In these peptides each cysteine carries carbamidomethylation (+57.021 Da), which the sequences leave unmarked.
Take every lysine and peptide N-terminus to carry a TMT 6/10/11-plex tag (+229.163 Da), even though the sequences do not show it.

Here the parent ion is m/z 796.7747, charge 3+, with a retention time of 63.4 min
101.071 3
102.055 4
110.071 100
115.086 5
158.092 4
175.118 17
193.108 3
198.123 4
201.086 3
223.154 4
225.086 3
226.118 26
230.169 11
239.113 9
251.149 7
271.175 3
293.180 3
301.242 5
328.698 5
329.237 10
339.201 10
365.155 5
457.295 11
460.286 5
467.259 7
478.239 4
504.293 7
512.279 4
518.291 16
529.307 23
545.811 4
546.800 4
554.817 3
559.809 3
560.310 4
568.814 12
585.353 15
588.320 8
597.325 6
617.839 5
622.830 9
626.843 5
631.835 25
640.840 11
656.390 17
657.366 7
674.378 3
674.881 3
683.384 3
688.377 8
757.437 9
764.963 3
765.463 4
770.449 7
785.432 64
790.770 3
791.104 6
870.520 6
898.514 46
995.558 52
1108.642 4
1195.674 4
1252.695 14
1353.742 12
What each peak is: 175.12 y1+ +R | 460.29 y4+ +TAL | 529.31 y5+ +S[Dehydrated] | 657.37 y6+ +Q | 770.45 y7+ +I | 995.56 y9+ +PQ | 1108.64 y10+ +L | 1195.67 y11+ +S | 1252.70 y12+ +G | 1353.74 y13+ +T | 329.24 b1+ +V | 457.30 b2+ +Q | 585.35 b3+ +Q | 656.39 b4+ +A | 785.43 b5+ +E | 898.51 b6+ +L | 518.29 b7++ +H | 568.81 b8++ +T | 597.33 b9++ +G | 640.84 b10++ +S | 158.09 y1-NH3+ | 271.18 y2-NH3+ | 512.28 y5-NH3+ | 559.81 b8-H2O++ | 588.32 b9-H2O++ | 631.84 b10-H2O++ | 688.38 b11-H2O++ | 301.24 a1+ | 757.44 a5+ | 870.52 a6+ | 790.77 prec-H2O+++ | 791.10 prec-NH3+++ | 198.12 internal-PQ-CO | 201.09 internal-AE | 223.15 internal-LH-CO | 226.12 internal-PQ | 239.11 internal-HT | 251.15 internal-LH | 339.20 internal-LPQ | 467.26 internal-PQIQ | 101.07 imm Q | 102.06 imm E | 110.07 imm H | 230.17 whole tag | 560.31 b8-H2O++ M+1
Possible peptides:
  VQQAELHTGSLPQIQS[Dehydrated]TALR (prob. 0.85)
  something else (prob. 0.15)
Modifications: dehydration on S16 | Chemical formula: C101[13C]4H175N30[15N]O32 | Calculated mass: 2387.3124 Da | Error: -4.2 ppm | Matched intensity: 89% | Backbone bonds with an ion: 16 of 19 | From protein: Acetyl-CoA carboxylase 1 (Acaca, Q5SWU9) | Location: 825-844 | Protein's organism: Mus musculus | Measured neutral mass: 2387.302 Da

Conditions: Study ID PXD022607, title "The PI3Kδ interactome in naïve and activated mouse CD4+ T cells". Sample source (organism): Mus musculus. Experimental condition: material: CD4+ T cell blasts; extract: streptavidin affinity purification; mixed: p110δ-AviTag vs control pull-down, unstimulated vs TCR-stimulated. enzyme=trypsin. Recorded with HCD fragmentation (instrument: Q Exactive Plus).